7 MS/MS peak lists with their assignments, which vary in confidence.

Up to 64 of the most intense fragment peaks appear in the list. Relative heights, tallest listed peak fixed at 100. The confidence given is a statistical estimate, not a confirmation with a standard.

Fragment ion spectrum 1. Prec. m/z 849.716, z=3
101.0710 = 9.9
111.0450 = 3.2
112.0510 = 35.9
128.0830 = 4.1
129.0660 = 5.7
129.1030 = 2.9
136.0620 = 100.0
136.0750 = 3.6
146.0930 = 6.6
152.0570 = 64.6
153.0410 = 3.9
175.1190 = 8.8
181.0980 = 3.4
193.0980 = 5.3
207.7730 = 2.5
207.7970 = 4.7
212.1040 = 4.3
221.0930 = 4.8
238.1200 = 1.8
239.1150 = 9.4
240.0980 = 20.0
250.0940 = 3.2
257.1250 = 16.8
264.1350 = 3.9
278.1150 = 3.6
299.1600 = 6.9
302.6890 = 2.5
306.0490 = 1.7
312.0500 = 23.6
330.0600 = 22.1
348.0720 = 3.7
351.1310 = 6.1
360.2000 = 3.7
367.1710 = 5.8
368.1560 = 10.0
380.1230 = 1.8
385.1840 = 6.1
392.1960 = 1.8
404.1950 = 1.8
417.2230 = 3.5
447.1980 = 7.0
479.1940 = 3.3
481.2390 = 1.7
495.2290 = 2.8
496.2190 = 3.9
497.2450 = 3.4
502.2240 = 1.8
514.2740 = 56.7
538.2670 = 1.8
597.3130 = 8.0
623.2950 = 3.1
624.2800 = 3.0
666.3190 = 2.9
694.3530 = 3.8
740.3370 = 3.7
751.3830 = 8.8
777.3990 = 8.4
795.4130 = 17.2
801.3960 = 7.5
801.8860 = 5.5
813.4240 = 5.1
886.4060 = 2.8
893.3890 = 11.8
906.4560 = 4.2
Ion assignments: 175.12 y1, 360.20 y3, 417.22 y4, 514.27 y5, 893.39 y8, 447.20 y8^2+, 221.09 b2, 278.12 b3, 886.41 b9, 497.25 y5-NH3, 597.31 y6-H3PO4, 299.16 y6-H3PO4^2+, 795.41 y8-H3PO4, 502.22 y9-H2O^2+, 740.34 b8-H2O, 193.10 a2, 212.10 int. GPG, 380.12 int. PTT(ph), 385.18 int. QQQ, 481.24 int. PGPTQ, 101.07 Imm-Q, 136.08 Imm-Y
Interpretation: GYGPGPTQQQQQQQQPTT(ph)PGGQR (probable, 90%)
Calculated monoisotopic mass: 2546.1299 Da
Species: Neurospora crassa
Order not shown by the fragments: G1-Y2, P4-Q9, P16-T18, G21-Q22

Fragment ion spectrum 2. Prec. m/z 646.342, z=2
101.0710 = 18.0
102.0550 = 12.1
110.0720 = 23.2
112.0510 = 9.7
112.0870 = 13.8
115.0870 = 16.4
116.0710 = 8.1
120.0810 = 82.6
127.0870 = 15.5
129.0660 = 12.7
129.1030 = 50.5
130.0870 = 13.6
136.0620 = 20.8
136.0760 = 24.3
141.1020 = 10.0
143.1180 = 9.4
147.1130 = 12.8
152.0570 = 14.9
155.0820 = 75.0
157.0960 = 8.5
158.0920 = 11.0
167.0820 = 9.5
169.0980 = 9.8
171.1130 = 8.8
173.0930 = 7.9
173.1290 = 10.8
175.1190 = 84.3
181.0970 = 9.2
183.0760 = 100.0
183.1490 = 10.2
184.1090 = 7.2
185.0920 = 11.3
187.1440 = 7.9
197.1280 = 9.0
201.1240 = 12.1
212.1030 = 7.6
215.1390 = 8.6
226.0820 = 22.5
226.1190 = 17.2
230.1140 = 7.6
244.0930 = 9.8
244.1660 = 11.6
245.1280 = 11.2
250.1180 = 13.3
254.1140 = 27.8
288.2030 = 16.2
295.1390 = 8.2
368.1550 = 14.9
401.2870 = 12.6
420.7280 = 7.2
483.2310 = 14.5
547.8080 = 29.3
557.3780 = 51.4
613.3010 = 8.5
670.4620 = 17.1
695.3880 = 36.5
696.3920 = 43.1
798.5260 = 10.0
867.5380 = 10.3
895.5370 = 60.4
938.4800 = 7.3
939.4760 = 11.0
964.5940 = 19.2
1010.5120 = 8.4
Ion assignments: 175.12 y1, 288.20 y2, 401.29 y3, 557.38 y5, 670.46 y6, 798.53 y7, 129.07 b2, 230.11 b3, 158.09 y1-NH3, 867.54 y8-H3PO4, 964.59 y9-H3PO4, 212.10 b3-H2O, 101.07 a2, 112.09 Imm-R-NH3
Interpretation: GATPS(ph)QIGVILR (secure, 98%)
Calculated monoisotopic mass: 1290.6697 Da
Species: Neurospora crassa
Order not shown by the fragments: G1-A2, P4-S5, G8-V9

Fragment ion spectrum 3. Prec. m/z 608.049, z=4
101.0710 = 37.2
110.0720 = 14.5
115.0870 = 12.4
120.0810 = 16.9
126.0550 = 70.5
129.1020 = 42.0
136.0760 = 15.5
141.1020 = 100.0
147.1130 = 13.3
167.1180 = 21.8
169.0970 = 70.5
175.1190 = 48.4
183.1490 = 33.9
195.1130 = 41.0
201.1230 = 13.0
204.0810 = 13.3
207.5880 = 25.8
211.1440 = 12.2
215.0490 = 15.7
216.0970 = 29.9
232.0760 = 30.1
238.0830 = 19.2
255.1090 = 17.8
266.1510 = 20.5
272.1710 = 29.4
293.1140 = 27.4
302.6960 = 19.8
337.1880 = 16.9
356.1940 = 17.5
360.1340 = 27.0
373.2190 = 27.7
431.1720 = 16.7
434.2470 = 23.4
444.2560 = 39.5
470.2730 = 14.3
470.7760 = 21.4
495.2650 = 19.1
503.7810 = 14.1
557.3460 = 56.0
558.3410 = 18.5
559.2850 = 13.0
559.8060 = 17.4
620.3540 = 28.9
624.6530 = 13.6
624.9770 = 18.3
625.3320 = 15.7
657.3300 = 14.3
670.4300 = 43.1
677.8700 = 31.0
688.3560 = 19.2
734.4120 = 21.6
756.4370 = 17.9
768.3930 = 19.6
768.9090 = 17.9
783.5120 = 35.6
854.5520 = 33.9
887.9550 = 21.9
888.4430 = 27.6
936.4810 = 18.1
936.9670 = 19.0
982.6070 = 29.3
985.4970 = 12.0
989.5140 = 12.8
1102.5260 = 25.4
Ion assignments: 175.12 y1, 688.36 y5, 1102.53 y9, 169.10 b2, 266.15 b3, 768.39 y13-H3PO4^2+, 887.96 y16-H3PO4^2+, 936.48 y17-H3PO4^2+, 141.10 a2, 337.19 int. PPAA, 101.07 Imm-Q, 110.07 Imm-H, 120.08 Imm-F
Interpretation: APPPPPPAAPPRT(ph)PTTDTFHQR (favoured, 80%); else another sequence or form (outside chance, 20%)

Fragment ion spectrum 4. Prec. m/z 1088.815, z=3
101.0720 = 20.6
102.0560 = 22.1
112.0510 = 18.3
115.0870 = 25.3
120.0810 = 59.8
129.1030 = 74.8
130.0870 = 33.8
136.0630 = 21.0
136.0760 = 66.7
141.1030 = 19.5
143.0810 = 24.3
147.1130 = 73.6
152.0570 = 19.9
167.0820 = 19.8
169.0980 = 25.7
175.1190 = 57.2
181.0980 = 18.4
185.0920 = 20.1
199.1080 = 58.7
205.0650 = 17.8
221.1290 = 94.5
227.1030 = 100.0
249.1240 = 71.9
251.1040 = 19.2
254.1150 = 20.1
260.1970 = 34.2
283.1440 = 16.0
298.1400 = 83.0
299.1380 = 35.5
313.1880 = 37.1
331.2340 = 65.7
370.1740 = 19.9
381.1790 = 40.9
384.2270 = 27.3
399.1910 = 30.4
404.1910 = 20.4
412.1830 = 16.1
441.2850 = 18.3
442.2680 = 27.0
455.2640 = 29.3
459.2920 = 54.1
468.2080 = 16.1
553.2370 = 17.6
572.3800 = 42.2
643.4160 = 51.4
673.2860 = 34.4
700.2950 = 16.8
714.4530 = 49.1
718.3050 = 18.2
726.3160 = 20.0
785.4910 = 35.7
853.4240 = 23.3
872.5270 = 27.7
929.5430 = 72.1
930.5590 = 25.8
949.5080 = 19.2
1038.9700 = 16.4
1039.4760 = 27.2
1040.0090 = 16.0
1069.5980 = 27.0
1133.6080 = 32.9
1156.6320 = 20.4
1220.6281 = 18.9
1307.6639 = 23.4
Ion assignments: 147.11 y1, 260.20 y2, 331.23 y3, 459.29 y4, 572.38 y5, 643.42 y6, 714.45 y7, 785.49 y8, 872.53 y9, 929.54 y10, 1133.61 y12, 1220.63 y13, 1307.66 y14, 853.42 y18^2+, 249.12 b2, 412.18 b3, 673.29 b6, 129.10 y1-H2O, 130.09 y1-NH3, 441.29 y4-H2O, 442.27 y4-NH3, 1069.60 y12-CH4SO, 1156.63 y13-CH4SO, 726.32 b7-H2O, 221.13 a2, 115.09 int. AA-CO, 143.08 int. AA, 167.08 int. PS-H2O, 181.10 int. TP-H2O, 185.09 int. PS, 199.11 int. TP, 205.07 int. GM(ox), 227.10 int. PE, 251.10 int. YS, 298.14 int. PEA, 313.19 int. ALQ, 384.23 int. AALQ, 399.19 int. TPEA, 101.07 Imm-Q, 102.06 Imm-E, 120.08 Imm-F, 136.08 Imm-Y
Interpretation: TFYSSSAFS(ph)PSSETPEATSSGM(ox)GSAAALQALK (favoured, 65%); else TFYSSSAFSPSSET(ph)PEATSSGM(ox)GSAAALQALK (outside chance, 10%); else TFYSSSAFSPS(ph)SETPEATSSGM(ox)GSAAALQALK (outside chance, 5%); else TFYSSSAFSPSS(ph)ETPEATSSGM(ox)GSAAALQALK (outside chance, 5%)
These differ only in where the modification sits.
Species: Neurospora crassa

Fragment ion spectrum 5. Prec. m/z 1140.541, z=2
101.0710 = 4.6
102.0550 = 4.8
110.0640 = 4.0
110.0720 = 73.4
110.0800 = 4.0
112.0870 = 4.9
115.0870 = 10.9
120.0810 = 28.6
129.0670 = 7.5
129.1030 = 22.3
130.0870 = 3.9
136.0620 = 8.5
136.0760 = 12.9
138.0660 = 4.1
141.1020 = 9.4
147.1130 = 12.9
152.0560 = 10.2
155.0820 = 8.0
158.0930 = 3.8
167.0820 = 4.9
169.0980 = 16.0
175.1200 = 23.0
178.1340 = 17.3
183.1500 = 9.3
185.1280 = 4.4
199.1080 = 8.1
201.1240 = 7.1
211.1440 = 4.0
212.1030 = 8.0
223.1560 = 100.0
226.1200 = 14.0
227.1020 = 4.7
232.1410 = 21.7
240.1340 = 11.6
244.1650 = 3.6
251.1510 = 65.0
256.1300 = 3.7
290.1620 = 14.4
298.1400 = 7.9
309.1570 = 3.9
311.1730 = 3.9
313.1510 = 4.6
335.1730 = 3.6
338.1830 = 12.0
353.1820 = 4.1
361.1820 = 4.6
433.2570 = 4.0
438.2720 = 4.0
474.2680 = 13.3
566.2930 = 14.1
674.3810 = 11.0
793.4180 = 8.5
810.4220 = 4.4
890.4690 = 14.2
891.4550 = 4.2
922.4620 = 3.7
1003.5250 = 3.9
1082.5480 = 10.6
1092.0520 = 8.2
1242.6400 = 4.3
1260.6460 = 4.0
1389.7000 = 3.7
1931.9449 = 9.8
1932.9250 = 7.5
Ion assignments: 175.12 y1, 232.14 y2, 361.18 y3, 474.27 y4, 674.38 y6, 890.47 y8, 1003.53 y9, 251.15 b2, 338.18 b3, 566.29 b5, 793.42 b7, 922.46 b8, 158.09 y1-NH3, 1260.65 y12-H3PO4, 1389.70 y13-H3PO4, 1931.94 y18-H3PO4, 433.26 b4-H2O, 223.16 a2, 201.12 int. IS, 102.06 Imm-E, 110.07 Imm-H, 112.09 Imm-R-NH3
Interpretation: HISLDNLETS(ph)SISESILEGR (outside chance, 35%); else HISLDNLETSS(ph)ISESILEGR (outside chance, 30%); else HISLDNLET(ph)SSISESILEGR (outside chance, 30%)
These differ only in where the modification sits.
Species: Neurospora crassa

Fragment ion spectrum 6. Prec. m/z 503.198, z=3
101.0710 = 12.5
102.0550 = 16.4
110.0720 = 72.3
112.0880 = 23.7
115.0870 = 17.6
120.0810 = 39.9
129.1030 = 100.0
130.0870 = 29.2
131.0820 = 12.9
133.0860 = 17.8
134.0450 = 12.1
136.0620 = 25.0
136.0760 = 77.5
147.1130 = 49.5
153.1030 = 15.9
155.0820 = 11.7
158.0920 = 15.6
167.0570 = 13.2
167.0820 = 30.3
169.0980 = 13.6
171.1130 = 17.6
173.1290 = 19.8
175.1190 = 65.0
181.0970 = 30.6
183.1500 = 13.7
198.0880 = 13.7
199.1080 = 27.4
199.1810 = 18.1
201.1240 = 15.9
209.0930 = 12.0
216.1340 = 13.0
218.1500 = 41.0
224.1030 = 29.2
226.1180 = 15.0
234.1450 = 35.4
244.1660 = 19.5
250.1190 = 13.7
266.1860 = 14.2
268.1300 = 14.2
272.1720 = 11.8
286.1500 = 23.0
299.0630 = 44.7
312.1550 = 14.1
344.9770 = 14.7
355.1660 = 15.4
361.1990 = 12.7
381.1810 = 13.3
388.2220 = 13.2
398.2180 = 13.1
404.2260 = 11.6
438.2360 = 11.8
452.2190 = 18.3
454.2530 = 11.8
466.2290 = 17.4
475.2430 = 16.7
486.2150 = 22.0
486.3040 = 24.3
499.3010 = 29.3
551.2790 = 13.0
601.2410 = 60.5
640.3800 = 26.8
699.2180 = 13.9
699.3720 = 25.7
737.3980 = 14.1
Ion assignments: 147.11 y1, 234.15 y2, 381.18 y3, 452.22 y4, 129.10 y1-H2O, 130.09 y1-NH3, 216.13 y2-H2O, 388.22 y4-CH4SO, 120.08 Imm-F, 136.08 Imm-Y
Interpretation: KYFDSGDY(ph)AM(ox)SK (outside chance, 35%); else KYFDS(ph)GDYAM(ox)SK (outside chance, 35%); else KY(ph)FDSGDYAM(ox)SK (outside chance, 15%)
These differ only in where the modification sits.
Species: Neurospora crassa

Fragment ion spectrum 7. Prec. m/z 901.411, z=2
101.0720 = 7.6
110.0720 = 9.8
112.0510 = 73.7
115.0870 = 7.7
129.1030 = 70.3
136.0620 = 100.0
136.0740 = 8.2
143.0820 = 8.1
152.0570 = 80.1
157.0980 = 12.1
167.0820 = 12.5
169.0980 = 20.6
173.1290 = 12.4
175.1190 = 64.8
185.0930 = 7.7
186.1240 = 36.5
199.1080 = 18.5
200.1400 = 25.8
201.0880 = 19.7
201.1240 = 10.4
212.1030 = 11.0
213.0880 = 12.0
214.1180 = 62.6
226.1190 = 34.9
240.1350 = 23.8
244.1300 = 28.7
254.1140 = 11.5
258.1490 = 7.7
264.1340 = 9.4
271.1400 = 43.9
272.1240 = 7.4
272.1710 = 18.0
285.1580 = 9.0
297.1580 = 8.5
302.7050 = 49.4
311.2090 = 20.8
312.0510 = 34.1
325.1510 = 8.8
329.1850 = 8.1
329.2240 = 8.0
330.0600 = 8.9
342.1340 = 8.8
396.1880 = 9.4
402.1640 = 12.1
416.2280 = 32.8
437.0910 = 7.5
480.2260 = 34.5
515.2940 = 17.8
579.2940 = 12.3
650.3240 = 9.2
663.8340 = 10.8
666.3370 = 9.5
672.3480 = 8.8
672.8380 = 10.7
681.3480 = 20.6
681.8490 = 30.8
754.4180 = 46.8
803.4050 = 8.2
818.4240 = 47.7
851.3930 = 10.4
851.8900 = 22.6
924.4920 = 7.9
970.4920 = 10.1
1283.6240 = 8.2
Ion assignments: 175.12 y1, 480.23 y4, 579.29 y5, 818.42 y8, 157.10 b2, 244.13 b3, 416.23 y4-CH4SO, 515.29 y5-CH4SO, 226.12 b3-H2O, 129.10 a2, 240.14 int. PAA, 285.16 int. IGN, 329.19 int. AAVS
Interpretation: VGSIGNSTTS(ph)PAAVSAM(ox)R (outside chance, 35%); else VGSIGNST(ph)TSPAAVSAM(ox)R (outside chance, 25%); else VGSIGNS(ph)TTSPAAVSAM(ox)R (outside chance, 20%); else VGSIGNSTT(ph)SPAAVSAM(ox)R (outside chance, 10%)
These differ only in where the modification sits.
Species: Neurospora crassa

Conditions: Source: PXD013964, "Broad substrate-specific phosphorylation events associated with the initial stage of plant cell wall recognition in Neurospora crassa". Sample source (organism): Neurospora crassa. Proteins were proteolysed with trypsin. For these measurements the instrument was Q Exactive.